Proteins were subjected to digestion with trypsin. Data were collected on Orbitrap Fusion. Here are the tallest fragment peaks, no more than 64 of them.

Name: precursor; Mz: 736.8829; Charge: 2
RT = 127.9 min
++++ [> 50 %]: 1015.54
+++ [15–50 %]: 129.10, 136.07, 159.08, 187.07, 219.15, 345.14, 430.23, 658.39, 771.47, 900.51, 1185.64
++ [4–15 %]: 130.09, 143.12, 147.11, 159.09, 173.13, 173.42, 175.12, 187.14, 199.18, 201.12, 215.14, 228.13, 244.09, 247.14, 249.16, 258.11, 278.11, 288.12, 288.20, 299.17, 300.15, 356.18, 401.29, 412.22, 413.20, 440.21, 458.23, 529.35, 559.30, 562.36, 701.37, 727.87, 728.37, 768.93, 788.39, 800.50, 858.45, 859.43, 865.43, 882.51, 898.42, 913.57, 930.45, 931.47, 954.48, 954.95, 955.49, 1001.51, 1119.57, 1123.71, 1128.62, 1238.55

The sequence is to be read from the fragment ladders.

The precursor, m/z 736.8829 with charge state 2+, has neutral mass 1471.751 Da.

Series: y; read from: C-terminus; start: water plus a proton (19.018):
y1 175.12: +156.10 = R
y2 288.20: +113.08 = L/I
y3 401.29: +113.09 = L/I
y4 529.35: +128.06 = Q
y5 658.39: +129.04 = E
y6 771.47: +113.08 = L/I
y7 900.51: +129.04 = E
y8 1015.54: +115.03 = D
y9 1128.62: +113.08 = L/I
y10 1185.64: +57.02 = G
MH+ - last y ion: 287.12 = possibly T + W

b series read N-terminus first; origin at a proton (1.007):
b2 159.08: +158.07 = possibly A + S, or G + T
b3 288.12: +129.04 = E
b4 345.14: +57.02 = G
b5 458.23: +113.09 = L/I

Putting the steps together: <158.07>EGLDELEQLLR. This is not a full sequence. L = Leu or Ile.

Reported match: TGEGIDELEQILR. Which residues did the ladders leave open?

158.07: TG, 158.069 by calculation
Whole peptide: calculated 1471.752 Da, measured 1471.751.

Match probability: 0.99
Marked peaks: y1 +R at 175.12, y2 +L at 288.20, y3 +I at 401.29, y4 +Q at 529.35, y5 +E at 658.39, y6 +L at 771.47, y7 +E at 900.51, y8 +D at 1015.54, y9 +I at 1128.62, y10 +G at 1185.64, b2 +TG at 159.08, b3 +E at 288.12, b4 +G at 345.14, b5 +I at 458.23, y7-H2O at 882.51, b5-H2O at 440.21, a5 at 430.23, precursor-H2O^2 at 727.87, precursor-NH3^2 at 728.37, internal GE at 187.07, internal GEG at 244.09, internal EQ at 258.11, internal EGI at 300.15